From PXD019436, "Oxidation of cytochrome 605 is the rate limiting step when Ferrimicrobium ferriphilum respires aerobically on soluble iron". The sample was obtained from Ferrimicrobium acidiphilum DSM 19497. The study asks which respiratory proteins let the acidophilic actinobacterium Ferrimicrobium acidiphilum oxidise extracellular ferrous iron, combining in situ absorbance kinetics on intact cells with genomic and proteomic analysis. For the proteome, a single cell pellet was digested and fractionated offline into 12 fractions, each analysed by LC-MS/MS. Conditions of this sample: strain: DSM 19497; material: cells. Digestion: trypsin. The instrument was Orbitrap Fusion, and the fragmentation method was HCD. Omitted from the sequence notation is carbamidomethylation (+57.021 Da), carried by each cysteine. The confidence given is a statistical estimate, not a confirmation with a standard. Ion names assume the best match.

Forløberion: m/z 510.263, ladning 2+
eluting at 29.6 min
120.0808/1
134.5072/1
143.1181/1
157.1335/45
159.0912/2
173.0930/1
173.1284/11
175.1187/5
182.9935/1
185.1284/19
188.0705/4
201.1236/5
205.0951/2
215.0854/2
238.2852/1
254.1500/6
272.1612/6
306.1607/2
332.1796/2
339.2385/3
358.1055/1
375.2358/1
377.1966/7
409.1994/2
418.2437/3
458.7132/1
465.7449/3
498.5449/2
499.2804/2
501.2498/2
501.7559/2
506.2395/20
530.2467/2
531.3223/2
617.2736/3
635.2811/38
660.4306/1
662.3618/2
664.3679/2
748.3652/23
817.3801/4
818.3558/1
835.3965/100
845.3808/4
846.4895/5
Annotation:
175.1187 y_1
306.1607 y_2
377.1966 y_3
506.2395 y_4
635.2811 y_5
748.3652 y_6
835.3965 y_7
185.1284 b_2
272.1612 b_3
617.2736 y_5-H2O
817.3801 y_7-H2O
409.1994 y_7-H2O++
254.1500 b_3-H2O
157.1335 a_2
173.1284 internal LS-CO
201.1236 internal LS
First choice: ALSLEEAMR
Probability: 99%
Could also be: none close
Chemical formula: C42H74N12O15S
Theoretical neutral mass: 1018.5117 Da
Explained intensity: 84%
Cleavages seen: 7 of 8
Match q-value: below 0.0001
Protein match: Urocanate hydratase (hutU, A0A0D8FVF6)
Position in protein: 215-223
Observed mass: 1018.511 Da
Residues whose order the peaks leave open: A1-L2